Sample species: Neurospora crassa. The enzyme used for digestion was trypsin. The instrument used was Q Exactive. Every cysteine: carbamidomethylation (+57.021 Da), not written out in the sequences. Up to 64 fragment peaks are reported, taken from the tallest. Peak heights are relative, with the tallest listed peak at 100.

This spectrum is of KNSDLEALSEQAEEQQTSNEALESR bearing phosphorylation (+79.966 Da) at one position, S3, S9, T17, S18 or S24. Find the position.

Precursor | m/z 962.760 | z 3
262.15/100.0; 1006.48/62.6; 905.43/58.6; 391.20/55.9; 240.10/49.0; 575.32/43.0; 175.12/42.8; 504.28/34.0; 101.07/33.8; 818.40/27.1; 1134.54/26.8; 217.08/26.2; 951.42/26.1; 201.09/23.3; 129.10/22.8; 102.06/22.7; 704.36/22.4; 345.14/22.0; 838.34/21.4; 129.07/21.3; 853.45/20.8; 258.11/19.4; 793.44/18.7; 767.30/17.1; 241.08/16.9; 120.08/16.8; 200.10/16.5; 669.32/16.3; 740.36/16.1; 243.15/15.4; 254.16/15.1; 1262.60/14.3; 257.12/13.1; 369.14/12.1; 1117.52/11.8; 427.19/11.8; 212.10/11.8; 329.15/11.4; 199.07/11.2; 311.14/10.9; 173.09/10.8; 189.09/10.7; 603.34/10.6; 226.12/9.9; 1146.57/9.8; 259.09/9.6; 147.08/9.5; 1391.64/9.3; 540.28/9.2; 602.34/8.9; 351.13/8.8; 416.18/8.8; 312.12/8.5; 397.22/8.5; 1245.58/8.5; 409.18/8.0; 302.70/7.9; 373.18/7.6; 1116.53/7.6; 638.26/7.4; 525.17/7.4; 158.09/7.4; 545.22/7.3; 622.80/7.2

With the modification on S3 there is a fit to b6 at 767.30, b7 at 838.34 and b8 at 951.42; with it on S9 there is not. Fits S3, not T17: b8 at 951.42, y9 at 1006.48 and y10 at 1134.54. Placement on S3 fits y8 at 905.43, y9 at 1006.48 and y10 at 1134.54; placement on S18 does not. KNS(ph)DLEALSEQAEEQQTSNEALESR, with S3 as the site.

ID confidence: 0.99
Peak annotations: 262.15: y2 | 1006.48: y9 | 905.43: y8 | 391.20: y3 | 240.10: internal EQ-H2O | 575.32: y5 | 175.12: y1 | 504.28: y4 | 101.07: imm. Q | 818.40: y7 | 1134.54: y10 | 217.08: internal SE | 951.42: b8 | 201.09: internal EA | 102.06: imm. E | 704.36: y6 | 345.14: internal SEQ | 838.34: b7 | 853.45: b8-H3PO4 | 258.11: internal EQ | 767.30: b6 | 200.10: internal QA | 669.32: b6-H3PO4 | 740.36: b7-H3PO4 | 243.15: b2 | 1262.60: y11 | 257.12: internal QQ | 1117.52: y10-NH3 | 427.19: b4-H3PO4 | 329.15: internal EQA | 199.07: internal SE-H2O | 311.14: internal EQA-H2O | 173.09: internal EA-CO | 189.09: internal TS | 226.12: b2-NH3 | 1391.64: y12 | 540.28: b5-H3PO4 | 416.18: internal SEQA | 1245.58: y11-NH3 | 373.18: y3-H2O | 1116.53: y10-H2O | 638.26: b5 | 525.17: b4 | 158.09: y1-NH3 | 622.80: y11-H2O++